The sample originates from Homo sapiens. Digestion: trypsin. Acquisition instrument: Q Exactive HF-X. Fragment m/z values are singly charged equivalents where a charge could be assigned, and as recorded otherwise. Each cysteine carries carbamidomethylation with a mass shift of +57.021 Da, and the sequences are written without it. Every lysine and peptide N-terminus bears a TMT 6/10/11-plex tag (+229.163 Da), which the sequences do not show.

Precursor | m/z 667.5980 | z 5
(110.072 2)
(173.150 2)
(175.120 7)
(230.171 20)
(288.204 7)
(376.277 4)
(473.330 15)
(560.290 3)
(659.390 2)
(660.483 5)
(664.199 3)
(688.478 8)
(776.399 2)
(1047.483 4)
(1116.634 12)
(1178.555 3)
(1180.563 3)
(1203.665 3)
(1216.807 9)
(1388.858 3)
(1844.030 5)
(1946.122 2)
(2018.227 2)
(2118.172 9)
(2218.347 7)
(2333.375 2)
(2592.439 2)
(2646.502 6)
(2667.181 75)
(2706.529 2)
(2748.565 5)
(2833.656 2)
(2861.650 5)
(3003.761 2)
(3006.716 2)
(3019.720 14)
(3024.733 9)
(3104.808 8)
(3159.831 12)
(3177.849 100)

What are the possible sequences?
TKPSEDSLSGQKGDSVSKLPK
P(correct): 99%
Other possibilities: none

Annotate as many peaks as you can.
cleaved tag = 230.171; y1 = 376.277; y2 = 473.330; a2 = 660.483; prec-NH3^5+ = 664.199; b2 = 688.478; b6 = 1116.634; b7 = 1203.665; y7 = 1216.807; y9 = 1388.858; b12 = 1946.122; y13 = 2018.227; b14 = 2118.172; y15 = 2218.347; y16 = 2333.375; y19 = 2646.502; b18 = 2748.565; a19 = 2833.656; b19 = 2861.650; y20 = 3003.761

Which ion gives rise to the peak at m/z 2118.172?
Assignment for m/z 2118.172: b14, i.e. the first 14 residues (TKPSEDSLSGQKGD), charge 1+.

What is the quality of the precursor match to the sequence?
We calculate m/z 667.5979, so the error is +0.2 ppm.